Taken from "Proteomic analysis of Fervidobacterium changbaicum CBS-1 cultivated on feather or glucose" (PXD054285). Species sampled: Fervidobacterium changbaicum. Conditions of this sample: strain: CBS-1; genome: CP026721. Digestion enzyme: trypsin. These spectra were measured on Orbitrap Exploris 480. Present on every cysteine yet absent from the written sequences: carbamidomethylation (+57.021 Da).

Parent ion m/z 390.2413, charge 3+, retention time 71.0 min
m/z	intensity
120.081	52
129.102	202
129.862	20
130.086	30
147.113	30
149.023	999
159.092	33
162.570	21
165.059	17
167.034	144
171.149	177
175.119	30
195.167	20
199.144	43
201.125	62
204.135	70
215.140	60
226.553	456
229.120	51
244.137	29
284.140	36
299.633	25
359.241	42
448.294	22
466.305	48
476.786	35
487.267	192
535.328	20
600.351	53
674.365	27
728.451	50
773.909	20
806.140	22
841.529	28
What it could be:
1. VVEIKLPWGK	firm
Modifications: none; Molecular formula: C57H93N13O13; Monoisotopic mass: 1167.7016 Da; Mass error: +0.4 ppm; Cleavages seen: 8 of 9; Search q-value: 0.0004; Taxon: Fervidobacterium changbaicum; Precursor neutral mass: 1167.702 Da
Peak assignments:
  129.102 y1-H2O
  130.086 y1-NH3
  147.113 y1
  159.092 imm W
  171.149 a2
  199.144 b2
  204.135 y2
  244.137 y4(2+)
  476.786 y8-H2O(2+)
  487.267 y4
  535.328 y9(2+)
  600.351 y5
  728.451 y6
  841.529 y7